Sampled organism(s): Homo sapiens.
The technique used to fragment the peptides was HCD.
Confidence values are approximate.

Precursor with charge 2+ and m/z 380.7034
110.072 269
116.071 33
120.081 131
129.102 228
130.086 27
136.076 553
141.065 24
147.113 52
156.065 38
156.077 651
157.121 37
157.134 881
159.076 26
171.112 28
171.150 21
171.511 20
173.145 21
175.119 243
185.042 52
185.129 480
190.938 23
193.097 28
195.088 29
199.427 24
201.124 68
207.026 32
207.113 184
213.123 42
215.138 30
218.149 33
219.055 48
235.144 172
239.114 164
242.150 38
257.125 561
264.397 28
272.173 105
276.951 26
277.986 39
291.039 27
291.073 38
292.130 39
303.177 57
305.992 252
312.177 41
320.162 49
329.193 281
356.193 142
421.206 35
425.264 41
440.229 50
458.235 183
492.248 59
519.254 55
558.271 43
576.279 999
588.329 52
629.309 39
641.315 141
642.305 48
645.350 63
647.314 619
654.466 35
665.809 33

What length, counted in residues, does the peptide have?
A total of 7 residues.

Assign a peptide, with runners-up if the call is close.
IAGYVTH (99%)

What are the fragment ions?
immonium H 110.072 | immonium Y 136.076 | y1 156.077 | a2 157.134 | b2 185.129 | int(VT) 201.124 | y2-H2O 239.114 | b3 242.150 | y2 257.125 | int(AGY) 292.130 | int(GYV) 320.162 | y3 356.193 | int(GYVT) 421.206 | y4 519.254 | y5-H2O 558.271 | y5 576.279 | y6-H2O 629.309 | y6 647.314

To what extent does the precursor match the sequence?
Expected m/z 380.7030; deviation +0.9 ppm.

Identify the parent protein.
Small ribosomal subunit protein eS17 (RPS17, P08708), residues 50 to 56.

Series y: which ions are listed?
y1, y2, y3, y4, y5 and y6.